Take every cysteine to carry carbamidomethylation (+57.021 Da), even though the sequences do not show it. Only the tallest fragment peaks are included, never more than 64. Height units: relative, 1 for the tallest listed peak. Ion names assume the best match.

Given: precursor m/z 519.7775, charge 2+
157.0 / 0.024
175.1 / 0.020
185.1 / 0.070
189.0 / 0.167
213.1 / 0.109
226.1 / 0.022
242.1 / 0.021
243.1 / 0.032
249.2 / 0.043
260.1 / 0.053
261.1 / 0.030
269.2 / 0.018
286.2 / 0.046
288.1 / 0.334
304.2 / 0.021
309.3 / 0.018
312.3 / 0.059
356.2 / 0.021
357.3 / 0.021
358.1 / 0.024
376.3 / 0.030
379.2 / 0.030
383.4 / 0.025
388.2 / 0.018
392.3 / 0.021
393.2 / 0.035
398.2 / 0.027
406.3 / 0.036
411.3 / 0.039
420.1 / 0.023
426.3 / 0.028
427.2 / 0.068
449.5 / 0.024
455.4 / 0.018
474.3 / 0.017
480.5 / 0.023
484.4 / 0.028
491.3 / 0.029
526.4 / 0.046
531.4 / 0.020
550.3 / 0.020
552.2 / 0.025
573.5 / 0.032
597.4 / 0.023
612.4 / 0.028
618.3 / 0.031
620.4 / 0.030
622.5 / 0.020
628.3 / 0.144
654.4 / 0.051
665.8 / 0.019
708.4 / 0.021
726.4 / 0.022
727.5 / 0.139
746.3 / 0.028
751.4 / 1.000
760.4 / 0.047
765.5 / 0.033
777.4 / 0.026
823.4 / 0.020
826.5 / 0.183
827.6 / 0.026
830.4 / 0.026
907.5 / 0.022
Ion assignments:
269.2 → y2 +HL
356.2 → y3 +S
427.2 → y4 +A
597.4 → y6 +AV
654.4 → y7 +G
751.4 → y8 +P
189.0 → b2 +MG
288.1 → b3 +V
612.4 → b7
260.1 → a3
357.3 → a4
What it could be: {"MGVPGAVASHL": "confident"}
Modifications: none
Chemical formula: C45H75N13O13S
Calculated monoisotopic mass: 1037.5328 Da
Explained intensity: 48%
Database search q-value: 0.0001
Residues whose order the peaks leave open: M1-G2, A6-V7, H10-L11

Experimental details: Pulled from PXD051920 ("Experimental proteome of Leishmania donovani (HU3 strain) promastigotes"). The sample originates from Leishmania donovani. Recorded for this sample: strain: HU3; material: promastigote cells; time: mid-logarithmic growth phase; medium: RPMI with 10% fetal bovine serum and hemin. Protease used: trypsin. Tandem mass spectra were obtained on LTQ Orbitrap Velos. Fragment tolerance: 0.5 m/z.